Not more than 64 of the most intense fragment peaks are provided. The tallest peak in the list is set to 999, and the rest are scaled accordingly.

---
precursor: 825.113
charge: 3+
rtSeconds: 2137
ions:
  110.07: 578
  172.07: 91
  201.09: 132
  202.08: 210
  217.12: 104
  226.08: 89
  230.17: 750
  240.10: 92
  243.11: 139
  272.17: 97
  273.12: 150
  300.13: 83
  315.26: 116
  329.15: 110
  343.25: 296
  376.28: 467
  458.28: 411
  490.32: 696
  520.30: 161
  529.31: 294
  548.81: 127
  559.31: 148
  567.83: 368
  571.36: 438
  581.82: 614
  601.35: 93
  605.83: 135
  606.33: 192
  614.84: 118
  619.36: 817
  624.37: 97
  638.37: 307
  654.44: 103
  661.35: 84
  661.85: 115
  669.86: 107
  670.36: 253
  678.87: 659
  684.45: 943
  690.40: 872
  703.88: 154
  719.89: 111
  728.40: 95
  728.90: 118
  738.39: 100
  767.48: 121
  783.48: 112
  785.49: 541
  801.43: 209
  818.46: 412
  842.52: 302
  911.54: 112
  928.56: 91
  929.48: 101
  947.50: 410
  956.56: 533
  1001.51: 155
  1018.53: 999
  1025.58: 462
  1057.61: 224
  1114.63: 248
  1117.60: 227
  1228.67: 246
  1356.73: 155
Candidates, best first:
  [TMT6plex]-IDLLTGNTGNQVAEQAENK[TMT6plex], probability 99%
Modified residues: a TMT 6/10/11-plex tag on the N-terminus and a TMT 6/10/11-plex tag on K19
Formula: C99[13C]8H179N27[15N]2O37
Calculated mass: 2472.3226 Da
Bonds covered: 18 of 18
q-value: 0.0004
Peptide ends: one end was not made by the enzyme
Residues whose order the peaks leave open: none
Fragment matches: {"376.28": "y(1)", "490.32": "y(2)", "619.36": "y(3)", "690.40": "y(4)", "818.46": "y(5)", "947.50": "y(6)", "1018.53": "y(7)", "1117.60": "y(8)", "343.25": "b(1)", "458.28": "b(2)", "571.36": "b(3)", "684.45": "b(4)", "785.49": "b(5)", "842.52": "b(6)", "956.56": "b(7)", "1057.61": "b(8)", "1114.63": "b(9)", "1228.67": "b(10)", "1356.73": "b(11)", "601.35": "y(3)-18", "801.43": "y(5)-17", "1001.51": "y(7)-17", "767.48": "b(5)-18", "315.26": "a(1)", "928.56": "a(7)", "172.07": "int. GN", "201.09": "int. AE", "243.11": "int. NQ", "273.12": "int. TGN", "300.13": "int. GNQ", "329.15": "int. AEQ", "230.17": "cleaved tag"}

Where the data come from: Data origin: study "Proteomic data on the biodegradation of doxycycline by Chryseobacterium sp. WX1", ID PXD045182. Species: Chryseobacterium sp. P567. The proteins underwent trypsin digestion. Precursors were fragmented using HCD; instrument: Orbitrap Exploris 480.